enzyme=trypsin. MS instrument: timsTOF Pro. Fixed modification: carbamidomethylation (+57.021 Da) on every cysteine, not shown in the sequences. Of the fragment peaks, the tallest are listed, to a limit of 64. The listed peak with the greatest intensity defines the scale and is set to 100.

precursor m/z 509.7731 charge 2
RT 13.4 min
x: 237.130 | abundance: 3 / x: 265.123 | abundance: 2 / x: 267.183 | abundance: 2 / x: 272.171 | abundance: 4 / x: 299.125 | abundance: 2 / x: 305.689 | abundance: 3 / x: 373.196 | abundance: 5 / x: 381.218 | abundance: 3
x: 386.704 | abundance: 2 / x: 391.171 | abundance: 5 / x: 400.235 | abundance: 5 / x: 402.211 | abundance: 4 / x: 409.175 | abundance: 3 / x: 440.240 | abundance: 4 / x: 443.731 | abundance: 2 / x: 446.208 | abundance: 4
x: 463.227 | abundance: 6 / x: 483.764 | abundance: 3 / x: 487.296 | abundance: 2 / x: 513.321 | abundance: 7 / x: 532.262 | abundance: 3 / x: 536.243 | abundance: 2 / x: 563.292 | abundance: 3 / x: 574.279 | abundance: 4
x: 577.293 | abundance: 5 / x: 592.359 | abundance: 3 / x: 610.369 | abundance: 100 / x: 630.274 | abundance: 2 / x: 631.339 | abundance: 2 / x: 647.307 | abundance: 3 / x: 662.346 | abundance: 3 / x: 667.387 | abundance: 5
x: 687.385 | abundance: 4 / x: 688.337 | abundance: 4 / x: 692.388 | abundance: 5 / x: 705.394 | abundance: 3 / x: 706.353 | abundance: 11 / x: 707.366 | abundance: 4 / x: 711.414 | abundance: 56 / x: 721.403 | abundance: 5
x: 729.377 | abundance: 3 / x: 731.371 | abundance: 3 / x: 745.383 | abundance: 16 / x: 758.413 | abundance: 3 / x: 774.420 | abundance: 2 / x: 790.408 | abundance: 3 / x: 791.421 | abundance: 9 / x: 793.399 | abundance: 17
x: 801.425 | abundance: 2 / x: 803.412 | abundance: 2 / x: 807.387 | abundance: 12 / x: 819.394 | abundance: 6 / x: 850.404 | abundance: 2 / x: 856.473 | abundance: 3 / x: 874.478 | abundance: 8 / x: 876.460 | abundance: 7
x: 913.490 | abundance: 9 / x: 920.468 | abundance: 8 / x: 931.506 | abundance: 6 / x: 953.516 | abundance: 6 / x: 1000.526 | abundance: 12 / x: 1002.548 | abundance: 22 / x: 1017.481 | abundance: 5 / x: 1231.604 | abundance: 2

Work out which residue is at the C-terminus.
Arginine (R)

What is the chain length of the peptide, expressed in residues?
A total of 9 residues.

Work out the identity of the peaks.
ion	m/z
y2+ +PR	272.17
y3+ +Q	400.24
y4+ +L	513.32
y5+ +P	610.37
y5++	305.69
y6+ +T	711.41
y7+ +Y	874.48
y8+ +G	931.51
b4+	409.18
y7-H2O+	856.47
y8-H2O+	913.49
b4-H2O+	391.17

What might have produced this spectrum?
{"SGYTPLQPR": 0.99}

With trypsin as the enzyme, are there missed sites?
None were missed.